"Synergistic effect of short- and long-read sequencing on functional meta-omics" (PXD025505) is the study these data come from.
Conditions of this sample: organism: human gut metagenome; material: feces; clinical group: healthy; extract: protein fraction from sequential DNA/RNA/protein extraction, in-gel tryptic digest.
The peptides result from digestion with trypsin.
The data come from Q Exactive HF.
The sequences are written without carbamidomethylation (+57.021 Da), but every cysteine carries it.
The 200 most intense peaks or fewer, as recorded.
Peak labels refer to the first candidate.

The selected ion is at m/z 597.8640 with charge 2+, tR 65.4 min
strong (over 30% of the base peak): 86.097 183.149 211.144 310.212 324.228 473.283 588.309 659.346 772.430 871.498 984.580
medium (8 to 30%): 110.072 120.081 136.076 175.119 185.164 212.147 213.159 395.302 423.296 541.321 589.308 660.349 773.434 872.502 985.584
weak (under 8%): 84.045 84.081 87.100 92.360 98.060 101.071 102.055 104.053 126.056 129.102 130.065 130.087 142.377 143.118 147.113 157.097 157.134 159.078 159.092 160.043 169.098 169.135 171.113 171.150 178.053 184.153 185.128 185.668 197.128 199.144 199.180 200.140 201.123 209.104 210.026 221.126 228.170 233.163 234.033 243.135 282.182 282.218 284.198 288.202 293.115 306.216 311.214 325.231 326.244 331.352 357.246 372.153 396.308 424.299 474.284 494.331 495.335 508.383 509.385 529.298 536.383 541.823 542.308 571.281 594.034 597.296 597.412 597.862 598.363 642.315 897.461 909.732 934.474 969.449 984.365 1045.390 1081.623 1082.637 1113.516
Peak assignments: 211.144 -> b2, 772.430 -> y6, 86.097 -> L/I immonium, 183.149 -> a2, 310.212 -> b3, 984.580 -> y8, 423.296 -> b4, 773.434 -> y6 13C, 395.302 -> a4, 175.119 -> y1, 541.321 -> y9++, 185.164 -> VI-CO internal, 985.584 -> y8 13C, 213.159 -> VI internal, 212.147 -> b2 13C, 311.214 -> b3 13C, 184.153 -> a2 13C, 541.823 -> y9++ 13C, 424.299 -> b4 13C, 87.100 -> L/I immonium 13C, 104.053 -> M immonium, 282.218 -> a3, 288.202 -> y2, 598.363 -> p++ 13C, 597.862 -> p++, 396.308 -> a4 13C, 197.128 -> PV internal, 169.135 -> PV-CO internal
Peptide call: LPVIPME[Methyl]ILR
ID confidence: 80%
Competing matches: other 20%
Precursor neutral mass: 1193.713 Da